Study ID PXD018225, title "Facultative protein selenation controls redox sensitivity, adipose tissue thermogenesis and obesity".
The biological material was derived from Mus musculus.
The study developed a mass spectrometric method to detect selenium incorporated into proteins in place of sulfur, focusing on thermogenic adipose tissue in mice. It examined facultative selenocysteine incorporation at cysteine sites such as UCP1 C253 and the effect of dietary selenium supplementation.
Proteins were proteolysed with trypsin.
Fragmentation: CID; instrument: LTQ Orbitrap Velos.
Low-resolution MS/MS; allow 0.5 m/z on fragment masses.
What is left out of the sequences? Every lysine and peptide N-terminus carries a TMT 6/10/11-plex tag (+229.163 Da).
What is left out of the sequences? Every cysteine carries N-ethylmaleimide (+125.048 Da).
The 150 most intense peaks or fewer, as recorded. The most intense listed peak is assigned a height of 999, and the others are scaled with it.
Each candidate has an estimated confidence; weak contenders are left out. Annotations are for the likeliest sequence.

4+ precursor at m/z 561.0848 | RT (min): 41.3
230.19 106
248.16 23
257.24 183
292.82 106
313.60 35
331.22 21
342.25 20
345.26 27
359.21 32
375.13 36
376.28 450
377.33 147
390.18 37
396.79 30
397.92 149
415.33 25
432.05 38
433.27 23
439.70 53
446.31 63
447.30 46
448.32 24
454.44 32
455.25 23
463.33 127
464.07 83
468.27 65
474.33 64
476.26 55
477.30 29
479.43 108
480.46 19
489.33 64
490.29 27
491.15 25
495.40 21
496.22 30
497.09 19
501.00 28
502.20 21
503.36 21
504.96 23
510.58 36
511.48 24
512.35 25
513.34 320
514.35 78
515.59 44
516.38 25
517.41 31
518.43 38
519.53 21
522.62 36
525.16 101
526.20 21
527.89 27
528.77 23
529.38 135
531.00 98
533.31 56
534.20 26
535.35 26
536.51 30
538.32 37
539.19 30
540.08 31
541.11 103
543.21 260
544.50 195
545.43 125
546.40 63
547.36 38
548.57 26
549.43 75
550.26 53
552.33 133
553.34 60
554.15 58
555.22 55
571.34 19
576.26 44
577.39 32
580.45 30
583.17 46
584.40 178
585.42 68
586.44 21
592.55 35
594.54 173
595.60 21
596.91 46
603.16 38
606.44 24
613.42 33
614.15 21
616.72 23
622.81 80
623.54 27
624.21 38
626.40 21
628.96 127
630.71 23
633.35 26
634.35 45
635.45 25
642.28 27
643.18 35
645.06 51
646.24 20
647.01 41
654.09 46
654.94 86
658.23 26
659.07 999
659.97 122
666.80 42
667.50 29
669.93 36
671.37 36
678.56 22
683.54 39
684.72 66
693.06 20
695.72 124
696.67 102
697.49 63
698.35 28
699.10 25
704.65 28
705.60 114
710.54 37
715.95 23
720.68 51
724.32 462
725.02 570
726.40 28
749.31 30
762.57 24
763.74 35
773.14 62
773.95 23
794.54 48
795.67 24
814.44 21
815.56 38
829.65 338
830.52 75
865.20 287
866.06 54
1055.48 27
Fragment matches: b7(2+) = 659.07, b8(2+) = 724.32, y1 = 376.28, b3 or b10(2+) = 829.65, y2 = 513.34, b11(2+) = 865.20, y2(2+) = 257.24, y3 = 584.40, b6(2+) = 594.54, y5(2+) = 397.92, y1 13C = 377.33, y6(2+) = 463.33, b4(2+) = 479.43, y3(2+) = 292.82, y2 13C = 514.35, y3 13C = 585.42, y5 = 794.54, y5 13C = 795.67
Call: EKLQMVEMPLAHK [almost certain, 99%]
Modified residues: only the fixed ones | Elemental formula: C92[13C]12H176N21[15N]3O25S2 | Precursor mass error: +4.8 ppm | Matched intensity: 39% | Bond coverage: 7 of 12 | Taxon: Mus musculus | Precursor neutral mass: 2240.310 Da | Order taken from the database: E1-Q4, M5-V6, P9-L10